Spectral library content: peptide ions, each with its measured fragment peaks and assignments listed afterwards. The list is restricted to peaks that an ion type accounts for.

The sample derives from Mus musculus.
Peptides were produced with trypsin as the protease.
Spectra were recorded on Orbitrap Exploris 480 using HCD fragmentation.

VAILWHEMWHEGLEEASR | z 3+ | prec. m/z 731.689
805.855  100 = y13++; 898.897  88 = y14++; 890.418  65 = y8; 761.376  65 = y7;
110.071  56 = Imm-H; 284.198  49 = b3; 955.432  48 = y15++; 171.113  44 = b2;
1012.475  34 = y16++ iso1; 1027.478  29 = y9; 674.982  28 = y16+++; 143.117  25 = a2;
637.291  25 = y15+++; 1011.974  21 = y16++; 159.092  19 = Imm-W; 514.239  19 = y9++;
1047.488  18 = y17++; 1473.623  18 = y12; 698.664  18 = y17+++; 333.184  17 = y3;
591.276  15 = y5; 1213.554  13 = y10; 1344.583  13 = y11; 175.119  13 = y1;
267.108  12 = internal HE; 397.278  12 = b4
Confidence: confident